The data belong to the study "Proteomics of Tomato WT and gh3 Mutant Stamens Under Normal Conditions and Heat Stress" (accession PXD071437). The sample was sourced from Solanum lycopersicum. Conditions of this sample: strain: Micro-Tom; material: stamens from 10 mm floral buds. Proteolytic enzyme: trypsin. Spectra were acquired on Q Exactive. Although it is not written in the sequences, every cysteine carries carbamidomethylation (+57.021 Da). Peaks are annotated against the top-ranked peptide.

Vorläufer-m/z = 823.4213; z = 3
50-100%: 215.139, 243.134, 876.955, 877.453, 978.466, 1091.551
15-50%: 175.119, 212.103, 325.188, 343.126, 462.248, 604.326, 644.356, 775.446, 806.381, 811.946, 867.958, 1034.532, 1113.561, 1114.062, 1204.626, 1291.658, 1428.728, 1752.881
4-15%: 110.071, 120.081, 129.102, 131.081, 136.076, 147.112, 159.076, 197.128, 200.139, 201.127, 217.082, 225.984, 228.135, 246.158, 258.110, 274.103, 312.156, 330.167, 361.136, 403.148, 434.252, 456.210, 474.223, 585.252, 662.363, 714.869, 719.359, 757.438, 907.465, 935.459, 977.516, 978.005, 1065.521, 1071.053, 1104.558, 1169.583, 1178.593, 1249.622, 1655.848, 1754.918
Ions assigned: 175.12 (y1), 246.16 (y2), 604.33 (y6), 719.36 (y7), 806.38 (y8), 978.47 (y10), 1091.55 (y11), 1204.63 (y12), 1291.66 (y13), 1428.73 (y14), 714.87 (y14++), 1655.85 (y16), 1752.88 (y17), 876.96 (y17++), 1034.53 (y20++), 1113.56 (y22++), 243.13 (b2), 330.17 (b3), 867.96 (y17-H2O++), 1104.56 (y22-H2O++), 1169.58 (y23-NH3++), 312.16 (b3-H2O), 585.25 (b6-H2O), 215.14 (a2), 131.08 (internal-SA-CO), 159.08 (internal-SA), 200.14 (internal-NL-CO), 212.10 (internal-PN), 217.08 (internal-ES), 228.14 (internal-NL), 274.10 (internal-SAD), 325.19 (internal-IPN), 361.14 (internal-SADS), 403.15 (internal-ESAD), 462.25 (internal-PNLH), 662.36 (internal-PNLHSI), 110.07 (Imm-H), 877.45 (y17++ isotope), 1114.06 (y22++ isotope)
First choice: IESADSIPNLHSILTASDGAMVAR, 0.65 / IESADSIPNLHSIITASDGAMVAR, 0.35
These differ only by I and L, which have the same mass.
Measured neutral mass: 2467.242 Da